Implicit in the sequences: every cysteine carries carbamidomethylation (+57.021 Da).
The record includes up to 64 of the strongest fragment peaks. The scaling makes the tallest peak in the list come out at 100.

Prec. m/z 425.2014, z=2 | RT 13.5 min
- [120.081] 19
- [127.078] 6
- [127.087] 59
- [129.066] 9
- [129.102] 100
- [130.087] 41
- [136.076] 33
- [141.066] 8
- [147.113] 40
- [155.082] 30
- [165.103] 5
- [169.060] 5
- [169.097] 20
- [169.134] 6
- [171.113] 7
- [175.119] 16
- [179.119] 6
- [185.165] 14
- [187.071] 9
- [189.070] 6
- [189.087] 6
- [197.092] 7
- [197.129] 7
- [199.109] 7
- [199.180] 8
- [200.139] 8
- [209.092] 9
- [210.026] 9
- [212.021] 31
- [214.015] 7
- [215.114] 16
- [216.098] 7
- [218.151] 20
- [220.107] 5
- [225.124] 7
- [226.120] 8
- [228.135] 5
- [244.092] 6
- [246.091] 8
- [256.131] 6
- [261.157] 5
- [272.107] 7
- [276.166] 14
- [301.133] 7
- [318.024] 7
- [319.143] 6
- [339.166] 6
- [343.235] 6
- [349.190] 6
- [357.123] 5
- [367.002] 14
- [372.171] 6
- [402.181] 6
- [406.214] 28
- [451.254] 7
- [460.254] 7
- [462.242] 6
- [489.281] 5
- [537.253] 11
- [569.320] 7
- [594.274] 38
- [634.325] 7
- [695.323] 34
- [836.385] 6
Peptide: GPTGMGMAK
P(correct): 0.99
Runners-up: none close
Molecular formula: C34H60N10O11S2
Calculated monoisotopic mass: 848.3884 Da
Precursor error: -0.2 ppm
Cleavages seen: 7 of 8
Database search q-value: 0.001
Neutral mass: 848.388 Da
Fragment matches: {"y1": 147.113, "y2": 218.151, "y3": 349.190, "y4": 406.214, "y5": 537.253, "y6": 594.274, "y7": 695.323, "b2": 155.082, "b3": 256.131, "y1-18": 129.102, "y1-17": 130.087, "y2-18": 200.139, "a2": 127.087, "a3": 228.135, "GMG internal": 246.091}

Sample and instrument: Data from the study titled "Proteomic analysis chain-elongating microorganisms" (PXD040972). Conditions of this sample: organism: Clostridium kluyveri-dominated enrichment culture; material: cell pellet; medium: mineral medium. Proteolysis was carried out with trypsin. For these measurements the instrument was Q Exactive and fragmentation was done by HCD.